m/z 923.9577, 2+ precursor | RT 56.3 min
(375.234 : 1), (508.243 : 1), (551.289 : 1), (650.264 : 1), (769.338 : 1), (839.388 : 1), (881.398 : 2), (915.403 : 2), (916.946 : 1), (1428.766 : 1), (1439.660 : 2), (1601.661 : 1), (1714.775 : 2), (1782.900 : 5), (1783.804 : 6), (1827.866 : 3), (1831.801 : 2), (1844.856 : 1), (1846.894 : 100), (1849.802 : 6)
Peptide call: LHEQM(+15.99)ADYNALGITVR
Reliability: 60%
Also possible: anything else 40%
Assigned peaks:
(375.234 : 1) y3, (508.243 : 1) b4, (551.289 : 1) n/a, (650.264 : 1) n/a, (769.338 : 1) n/a, (839.388 : 1) n/a, (881.398 : 2) n/a, (915.403 : 2) n/a, (916.946 : 1) n/a, (1428.766 : 1) n/a, (1439.660 : 2) n/a, (1601.661 : 1) n/a, (1714.775 : 2) n/a, (1782.900 : 5) n/a, (1783.804 : 6) n/a, (1827.866 : 3) n/a, (1831.801 : 2) n/a, (1844.856 : 1) n/a, (1846.894 : 100) n/a, (1849.802 : 6) n/a

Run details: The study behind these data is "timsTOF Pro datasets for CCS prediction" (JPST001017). The sample was prepared from Escherichia coli. Sample conditions: run type: fraction series; extract: tryptic digest, SCX StageTip fractionation; fraction: SCX fraction 1. Proteins were subjected to digestion with trypsin. MS/MS acquired on timsTOF Pro.